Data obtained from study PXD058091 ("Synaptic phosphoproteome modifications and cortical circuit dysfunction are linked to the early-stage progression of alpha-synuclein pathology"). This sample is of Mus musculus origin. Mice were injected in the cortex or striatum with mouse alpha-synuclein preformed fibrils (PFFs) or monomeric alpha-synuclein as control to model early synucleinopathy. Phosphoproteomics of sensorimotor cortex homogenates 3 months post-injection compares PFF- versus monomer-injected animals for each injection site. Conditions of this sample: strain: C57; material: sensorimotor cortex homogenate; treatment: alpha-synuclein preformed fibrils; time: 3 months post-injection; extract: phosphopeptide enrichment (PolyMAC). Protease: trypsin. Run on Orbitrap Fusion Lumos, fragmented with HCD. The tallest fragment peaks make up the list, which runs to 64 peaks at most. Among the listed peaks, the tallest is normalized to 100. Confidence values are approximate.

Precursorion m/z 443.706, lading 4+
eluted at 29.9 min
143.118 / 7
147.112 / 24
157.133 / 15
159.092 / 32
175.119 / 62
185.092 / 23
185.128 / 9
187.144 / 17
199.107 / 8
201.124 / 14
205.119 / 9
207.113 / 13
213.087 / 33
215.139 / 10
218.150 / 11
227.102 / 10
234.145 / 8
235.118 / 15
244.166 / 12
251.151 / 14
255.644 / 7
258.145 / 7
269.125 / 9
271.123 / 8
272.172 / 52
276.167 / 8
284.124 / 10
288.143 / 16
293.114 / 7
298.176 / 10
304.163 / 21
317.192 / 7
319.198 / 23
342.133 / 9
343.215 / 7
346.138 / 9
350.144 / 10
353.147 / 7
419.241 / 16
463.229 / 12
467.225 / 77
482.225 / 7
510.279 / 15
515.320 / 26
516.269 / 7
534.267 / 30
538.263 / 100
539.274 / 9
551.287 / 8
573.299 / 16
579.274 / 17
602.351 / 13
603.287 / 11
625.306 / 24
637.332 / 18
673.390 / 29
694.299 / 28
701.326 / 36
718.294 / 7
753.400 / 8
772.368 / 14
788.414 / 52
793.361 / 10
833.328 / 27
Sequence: MREWDDWKDTHPR
Match confidence: 0.99
Lower-ranked matches: n/a
Modified residues: none
Calculated monoisotopic mass: 1770.7896 Da
Share of listed intensity explained: 21%
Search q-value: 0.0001
Protein: Immunoglobulin-binding protein 1 (Igbp1, Q61249)
Assigned peaks:
159.092,imm W
175.119,y_1
205.119,y_3²⁺
255.644,y_4²⁺
271.123,b_2-NH3
272.172,y_2
510.279,y_4
625.306,y_5
718.294,b_5
753.400,y_6
833.328,b_6
Probably co-isolated: DPHLAC(cam)VAYER [z=3] - b_2 213.087, y_2 304.163, b_3 350.144, b_4 463.229, y_3 467.225, b_5 534.267, y_4 538.263, y_5 637.332, b_6 694.299, b_7 793.361